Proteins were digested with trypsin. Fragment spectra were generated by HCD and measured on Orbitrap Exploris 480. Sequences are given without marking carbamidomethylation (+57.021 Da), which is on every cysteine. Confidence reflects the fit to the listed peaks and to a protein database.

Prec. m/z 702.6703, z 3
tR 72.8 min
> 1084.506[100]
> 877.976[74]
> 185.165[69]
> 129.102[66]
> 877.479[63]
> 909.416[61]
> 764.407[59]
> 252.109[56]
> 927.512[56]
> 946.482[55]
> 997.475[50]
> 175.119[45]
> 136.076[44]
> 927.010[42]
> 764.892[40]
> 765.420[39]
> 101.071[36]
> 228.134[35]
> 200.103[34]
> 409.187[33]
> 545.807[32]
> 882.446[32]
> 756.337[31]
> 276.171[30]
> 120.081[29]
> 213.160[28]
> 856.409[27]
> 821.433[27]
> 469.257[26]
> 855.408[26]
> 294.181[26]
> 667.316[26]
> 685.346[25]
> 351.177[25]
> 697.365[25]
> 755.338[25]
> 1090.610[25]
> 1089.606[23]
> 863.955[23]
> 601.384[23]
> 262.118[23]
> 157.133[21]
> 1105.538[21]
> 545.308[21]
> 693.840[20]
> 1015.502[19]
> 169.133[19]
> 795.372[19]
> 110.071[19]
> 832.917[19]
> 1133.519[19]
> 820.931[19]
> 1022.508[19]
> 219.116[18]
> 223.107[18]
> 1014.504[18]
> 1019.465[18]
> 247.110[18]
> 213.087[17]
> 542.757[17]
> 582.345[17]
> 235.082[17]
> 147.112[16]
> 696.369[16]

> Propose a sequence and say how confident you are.
TNHSGGIQGGISN[Deamidated]GQDIFFR (confidence 99%)

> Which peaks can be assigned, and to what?
immonium Q (101.07), immonium H (110.07), immonium F (120.08), y1 (175.12), int GGI (228.13), y3 (469.26), y9(2+) (542.76), y4 (582.35), b7 (667.32), y5 (697.37), b8 (795.37), y7 (882.45), b10 (909.42), y8 (997.48), b11 (1022.51), y9 (1084.51)

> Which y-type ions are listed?
y1, y3, y4, y5, y7, y8 and y9.

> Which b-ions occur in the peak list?
b7, b8, b10 and b11.

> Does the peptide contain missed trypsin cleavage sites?
No missed cleavages.

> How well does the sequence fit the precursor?
The calculated m/z is 702.6715, so the error is -1.7 ppm.